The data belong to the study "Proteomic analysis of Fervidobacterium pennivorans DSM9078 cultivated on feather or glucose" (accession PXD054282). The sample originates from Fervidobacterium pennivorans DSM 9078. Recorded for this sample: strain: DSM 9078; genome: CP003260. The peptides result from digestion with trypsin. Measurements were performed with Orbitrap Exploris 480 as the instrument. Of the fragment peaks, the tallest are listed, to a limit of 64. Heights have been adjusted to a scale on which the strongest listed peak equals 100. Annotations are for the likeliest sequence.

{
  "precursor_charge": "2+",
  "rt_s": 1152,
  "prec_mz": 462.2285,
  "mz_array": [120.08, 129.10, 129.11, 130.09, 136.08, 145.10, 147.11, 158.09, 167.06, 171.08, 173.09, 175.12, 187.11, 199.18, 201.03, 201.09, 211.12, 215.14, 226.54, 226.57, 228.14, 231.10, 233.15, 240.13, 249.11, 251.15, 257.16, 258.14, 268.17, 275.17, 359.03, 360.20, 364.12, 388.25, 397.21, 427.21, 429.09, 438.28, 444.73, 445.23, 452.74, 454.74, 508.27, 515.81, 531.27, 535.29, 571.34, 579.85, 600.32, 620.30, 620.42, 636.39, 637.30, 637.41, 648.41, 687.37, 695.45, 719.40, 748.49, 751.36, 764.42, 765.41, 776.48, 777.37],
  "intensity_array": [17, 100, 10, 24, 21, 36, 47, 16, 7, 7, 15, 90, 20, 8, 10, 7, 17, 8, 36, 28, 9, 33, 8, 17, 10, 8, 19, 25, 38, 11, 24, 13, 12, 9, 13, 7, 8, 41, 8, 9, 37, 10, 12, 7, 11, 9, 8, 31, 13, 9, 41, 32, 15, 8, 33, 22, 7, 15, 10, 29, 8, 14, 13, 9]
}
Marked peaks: 147.11 = y1, 275.17 = y2, 388.25 = y3, 535.29 = y4, 751.36 = y6, 173.09 = b2, 129.10 = y1-H2O, 130.09 = y1-NH3, 257.16 = y2-H2O, 258.14 = y2-NH3, 687.37 = y6-CH4SO, 145.10 = a2
ID: ATSEM(+15.99)LQK (secure, 99%)
Modified residues: oxidation on M5 | Chemical formula: C37H66N10O15S | Mass error: -0.6 ppm | Intensity explained: 28% | Bonds covered: 5 of 7 | Taxon: Fervidobacterium pennivorans | Precursor neutral mass: 922.442 Da